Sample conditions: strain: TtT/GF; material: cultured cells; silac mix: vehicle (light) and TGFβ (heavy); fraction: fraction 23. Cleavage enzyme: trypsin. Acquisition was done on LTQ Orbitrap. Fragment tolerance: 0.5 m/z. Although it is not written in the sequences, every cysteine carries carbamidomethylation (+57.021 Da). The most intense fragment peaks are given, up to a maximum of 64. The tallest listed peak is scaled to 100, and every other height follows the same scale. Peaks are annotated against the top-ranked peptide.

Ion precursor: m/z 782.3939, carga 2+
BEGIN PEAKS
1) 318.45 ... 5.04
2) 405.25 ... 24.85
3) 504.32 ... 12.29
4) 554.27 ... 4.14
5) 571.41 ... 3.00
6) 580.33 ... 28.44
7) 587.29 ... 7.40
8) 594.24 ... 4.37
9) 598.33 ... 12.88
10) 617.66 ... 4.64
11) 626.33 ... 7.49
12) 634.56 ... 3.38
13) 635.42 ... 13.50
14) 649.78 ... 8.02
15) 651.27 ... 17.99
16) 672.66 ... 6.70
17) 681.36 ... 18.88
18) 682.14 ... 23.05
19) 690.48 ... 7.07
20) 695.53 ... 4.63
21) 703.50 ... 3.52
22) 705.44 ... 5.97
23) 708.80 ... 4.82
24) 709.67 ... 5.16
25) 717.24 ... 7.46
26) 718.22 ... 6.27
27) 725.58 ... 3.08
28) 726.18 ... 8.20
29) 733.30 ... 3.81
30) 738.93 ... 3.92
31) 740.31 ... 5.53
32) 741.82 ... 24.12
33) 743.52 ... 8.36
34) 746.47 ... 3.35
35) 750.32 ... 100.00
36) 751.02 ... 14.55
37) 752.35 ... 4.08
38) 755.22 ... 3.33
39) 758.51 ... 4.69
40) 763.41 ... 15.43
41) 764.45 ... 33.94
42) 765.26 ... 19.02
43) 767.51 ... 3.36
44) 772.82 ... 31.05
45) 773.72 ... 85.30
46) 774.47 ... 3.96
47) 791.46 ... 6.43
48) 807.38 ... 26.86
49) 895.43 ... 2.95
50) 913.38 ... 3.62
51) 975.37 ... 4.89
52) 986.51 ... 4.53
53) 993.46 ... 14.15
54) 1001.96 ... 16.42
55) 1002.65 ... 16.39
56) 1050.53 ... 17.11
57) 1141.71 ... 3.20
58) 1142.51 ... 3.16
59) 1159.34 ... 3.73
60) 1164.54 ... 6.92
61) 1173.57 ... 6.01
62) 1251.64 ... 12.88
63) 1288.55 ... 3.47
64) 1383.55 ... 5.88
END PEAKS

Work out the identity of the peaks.
y3 +SHR[Label:13C(6)] = 405.25, y4 +V = 504.32, y5 +M[Oxidation] = 651.27, y6 +V = 750.32, y7 +G = 807.38, y8 +W = 993.46, y9 +G = 1050.53, y10 +N = 1164.54, y11 +S = 1251.64, y11^2+ = 626.33, y12^2+ +Q = 690.48, y13^2+ +A = 726.18, b6 = 571.41, b9 +WGV = 913.38, b13 = 1383.55, y6-NH3 = 733.30, y12-H2O^2+ = 681.36, b6-NH3 = 554.27, b7-NH3 = 740.31, b9-H2O = 895.43, parent-H2O^2+ = 773.72

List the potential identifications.
LAQSNGWGVM[Oxidation]VSHR[Label:13C(6)]
Certainty: confident
Other contenders: none found

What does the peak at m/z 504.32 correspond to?
m/z 504.32, ion y4, the last 4 residues (VSHR), charge 1+.

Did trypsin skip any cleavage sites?
None present.